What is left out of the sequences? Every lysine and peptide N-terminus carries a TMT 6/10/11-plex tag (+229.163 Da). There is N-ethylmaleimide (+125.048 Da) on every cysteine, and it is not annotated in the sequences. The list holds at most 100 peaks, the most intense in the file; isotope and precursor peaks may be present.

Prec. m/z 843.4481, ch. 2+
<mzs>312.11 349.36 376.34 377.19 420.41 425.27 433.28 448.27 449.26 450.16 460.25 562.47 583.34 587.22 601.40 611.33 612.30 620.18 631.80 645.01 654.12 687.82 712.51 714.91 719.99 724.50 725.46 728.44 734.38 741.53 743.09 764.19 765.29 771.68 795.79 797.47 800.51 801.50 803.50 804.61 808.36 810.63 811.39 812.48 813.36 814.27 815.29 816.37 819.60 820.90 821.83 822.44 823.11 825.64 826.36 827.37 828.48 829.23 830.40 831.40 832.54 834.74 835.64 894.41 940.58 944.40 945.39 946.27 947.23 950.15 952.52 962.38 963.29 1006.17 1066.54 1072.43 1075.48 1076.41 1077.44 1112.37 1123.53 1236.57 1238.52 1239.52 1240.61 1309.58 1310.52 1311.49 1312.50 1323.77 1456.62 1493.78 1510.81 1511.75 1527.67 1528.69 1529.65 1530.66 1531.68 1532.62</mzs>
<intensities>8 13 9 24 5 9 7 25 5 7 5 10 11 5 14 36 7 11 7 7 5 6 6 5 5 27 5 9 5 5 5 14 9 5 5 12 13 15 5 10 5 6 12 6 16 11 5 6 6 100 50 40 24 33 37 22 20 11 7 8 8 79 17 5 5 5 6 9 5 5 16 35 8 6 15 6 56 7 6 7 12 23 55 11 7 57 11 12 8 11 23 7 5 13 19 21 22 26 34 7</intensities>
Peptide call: FAYLNNNGISSTR
Match probability: 0.99
Competing matches: none close
Modifications: only the fixed ones
Molecular formula: C71[13C]4H117N20[15N]O23
Monoisotopic mass: 1684.8736 Da
Bond coverage: 10 of 12
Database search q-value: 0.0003
Protein's organism: Mus musculus
Residues whose order the peaks leave open: S11-T12
Peaks accounted for:
450.16: y4
620.18: y6
734.38: y7
962.38: y9
1075.48: y10
1238.52: y11
1309.58: y12
377.19: b1
448.27: b2
611.33: b3
724.50: b4
952.52: b6
1066.54: b7
1123.53: b8
1236.57: b9
1323.77: b10
1511.75: b12
944.40: y9-H2O
945.39: y9-NH3
1493.78: b12-H2O
583.34: a3
834.74: precursor-H2O++
449.26: b2 13C
612.30: b3 13C
725.46: b4 13C
963.29: y9 13C
1076.41: y10 13C
1239.52: y11 13C
1310.52: y12 13C

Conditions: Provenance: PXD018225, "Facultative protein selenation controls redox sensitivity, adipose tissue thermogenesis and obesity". Material from Mus musculus was analysed. Tissue homogenized with TCEP and iodoacetamide or NEM alkylation, LysC/trypsin digestion, C18 SPE; nanoLC C18 180 min gradient, data-dependent MS/MS on Orbitrap (Fusion/Velos), some experiments with TMT SPS-MS3 quantitation. Proteins were proteolysed with trypsin. The peptide ions were fragmented by CID; the mass spectrometer was LTQ Orbitrap Velos. Fragment m/z values are accurate only to about 0.5.